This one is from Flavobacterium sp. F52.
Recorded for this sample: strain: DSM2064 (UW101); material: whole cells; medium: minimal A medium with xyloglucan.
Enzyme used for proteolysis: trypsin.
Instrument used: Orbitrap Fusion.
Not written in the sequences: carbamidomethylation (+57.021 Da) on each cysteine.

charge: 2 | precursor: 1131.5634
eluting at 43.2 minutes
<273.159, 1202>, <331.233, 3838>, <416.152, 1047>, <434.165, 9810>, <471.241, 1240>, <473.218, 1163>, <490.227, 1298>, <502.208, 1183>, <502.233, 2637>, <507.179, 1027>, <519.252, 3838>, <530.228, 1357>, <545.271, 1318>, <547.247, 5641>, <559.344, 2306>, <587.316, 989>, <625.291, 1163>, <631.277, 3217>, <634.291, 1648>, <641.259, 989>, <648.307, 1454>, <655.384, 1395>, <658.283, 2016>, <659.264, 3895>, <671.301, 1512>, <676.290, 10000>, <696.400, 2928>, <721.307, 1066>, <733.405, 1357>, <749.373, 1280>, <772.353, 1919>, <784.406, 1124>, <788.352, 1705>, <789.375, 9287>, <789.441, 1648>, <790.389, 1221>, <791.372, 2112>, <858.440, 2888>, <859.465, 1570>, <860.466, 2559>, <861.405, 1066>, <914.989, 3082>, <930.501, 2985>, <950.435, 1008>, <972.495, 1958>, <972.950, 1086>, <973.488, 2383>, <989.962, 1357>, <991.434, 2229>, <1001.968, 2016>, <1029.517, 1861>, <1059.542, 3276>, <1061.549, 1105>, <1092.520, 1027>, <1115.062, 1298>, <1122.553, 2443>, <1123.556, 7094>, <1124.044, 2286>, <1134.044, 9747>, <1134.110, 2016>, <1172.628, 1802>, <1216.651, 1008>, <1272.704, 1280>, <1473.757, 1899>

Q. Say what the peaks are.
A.
331.23,y3
559.34,y5
696.40,y6
859.47,y7
930.50,y8
1059.54,y9
1172.63,y10
1473.76,y13
858.44,y15²⁺
914.99,y16²⁺
972.50,y17²⁺
1029.52,y18²⁺
434.17,b4
547.25,b5
676.29,b6
789.38,b7
991.43,b9
1001.97,b18²⁺
416.15,b4-H2O
530.23,b5-NH3
658.28,b6-H2O
659.26,b6-NH3
772.35,b7-NH3
519.25,a5
1122.55,precursor-H2O²⁺
471.24,internal DIEI
490.23,internal FNDI

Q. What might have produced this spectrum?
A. GFNDIEISDVIEAYHEVAIK
Assignment confidence: very strong, 99%